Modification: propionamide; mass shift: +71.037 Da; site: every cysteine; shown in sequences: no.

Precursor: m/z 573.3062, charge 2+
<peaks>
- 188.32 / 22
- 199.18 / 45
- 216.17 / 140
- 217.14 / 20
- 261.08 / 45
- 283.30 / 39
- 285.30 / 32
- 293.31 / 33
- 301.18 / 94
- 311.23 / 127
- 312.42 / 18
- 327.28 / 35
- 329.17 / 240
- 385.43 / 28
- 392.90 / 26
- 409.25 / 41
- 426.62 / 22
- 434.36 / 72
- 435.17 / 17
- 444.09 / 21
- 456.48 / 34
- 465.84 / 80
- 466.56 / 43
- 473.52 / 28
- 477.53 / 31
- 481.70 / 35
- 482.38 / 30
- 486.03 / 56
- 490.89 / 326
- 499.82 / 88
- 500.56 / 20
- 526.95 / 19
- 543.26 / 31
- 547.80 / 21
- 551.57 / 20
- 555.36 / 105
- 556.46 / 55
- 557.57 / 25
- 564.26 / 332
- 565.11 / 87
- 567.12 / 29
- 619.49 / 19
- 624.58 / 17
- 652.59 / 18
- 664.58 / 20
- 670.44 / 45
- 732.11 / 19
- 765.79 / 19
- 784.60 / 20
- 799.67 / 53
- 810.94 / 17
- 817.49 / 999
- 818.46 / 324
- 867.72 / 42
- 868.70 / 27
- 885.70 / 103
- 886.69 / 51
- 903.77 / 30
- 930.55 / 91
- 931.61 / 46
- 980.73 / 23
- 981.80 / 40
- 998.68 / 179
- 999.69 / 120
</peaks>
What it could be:
1) NTLPTKETIE 99%
Explained intensity: 70%
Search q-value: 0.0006
Protein: Thymosin beta-10 (TMSB10, P63313)
Location: 27-36
Measured neutral mass: 1144.598 Da
Peaks accounted for: 817.49: y7, 564.26: parent-H2O^2+, 490.89: b9-H2O^2+ or y4, 818.46: y7 isotope, 329.17: b3, 998.68: b9, 216.17: b2, 311.23: b3-H2O, 999.69: b9 isotope, 885.70: b8, 301.18: a3, 930.55: y8, 499.82: b9^2+, 465.84: y8^2+, 886.69: b8 isotope, 931.61: y8 isotope, 199.18: b2-NH3, 261.08: y2, 980.73: b9-H2O, 784.60: b7

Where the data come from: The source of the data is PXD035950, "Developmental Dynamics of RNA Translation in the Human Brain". Species of origin: Homo sapiens. Experimental condition: material: neurons. The protease here was trypsin. Fragment spectra were generated by CID and measured on LTQ Orbitrap Velos. Fragments were measured at unit resolution, so match them within 0.5 m/z.